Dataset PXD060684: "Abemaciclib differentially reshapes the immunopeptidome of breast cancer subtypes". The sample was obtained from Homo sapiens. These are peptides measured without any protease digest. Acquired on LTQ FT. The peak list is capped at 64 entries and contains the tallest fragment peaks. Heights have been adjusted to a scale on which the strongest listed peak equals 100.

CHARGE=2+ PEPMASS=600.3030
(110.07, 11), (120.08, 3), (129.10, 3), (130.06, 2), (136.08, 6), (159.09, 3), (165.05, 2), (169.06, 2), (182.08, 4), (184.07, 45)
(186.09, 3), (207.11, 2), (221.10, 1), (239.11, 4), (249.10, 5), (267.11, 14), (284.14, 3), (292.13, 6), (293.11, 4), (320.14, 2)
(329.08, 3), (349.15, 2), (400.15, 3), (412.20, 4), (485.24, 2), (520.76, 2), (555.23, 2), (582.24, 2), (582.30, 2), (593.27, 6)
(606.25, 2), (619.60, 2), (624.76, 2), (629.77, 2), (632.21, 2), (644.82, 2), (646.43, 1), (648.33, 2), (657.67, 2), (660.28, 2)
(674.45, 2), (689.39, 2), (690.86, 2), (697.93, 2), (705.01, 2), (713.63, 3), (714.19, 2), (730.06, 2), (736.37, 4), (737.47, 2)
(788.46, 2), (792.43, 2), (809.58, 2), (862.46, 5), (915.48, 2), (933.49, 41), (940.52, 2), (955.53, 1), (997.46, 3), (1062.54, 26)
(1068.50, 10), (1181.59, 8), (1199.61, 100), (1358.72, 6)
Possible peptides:
#1 HEATLRCWAL [0.99]
PTMs: none
Formula: C53H82N16O14S
Explained intensity: 32%
Bond coverage: 6 of 9
Measured neutral mass: 1198.591 Da
Fragment assignments: 110.07 imm(H), 159.09 imm(W), 239.11 a2, 249.10 b2-H2O, 267.11 b2, 320.14 b3-H2O, 648.33 y5, 862.46 y7, 915.48 y8-H2O, 933.49 y8, 997.46 b8, 1062.54 y9, 1068.50 b9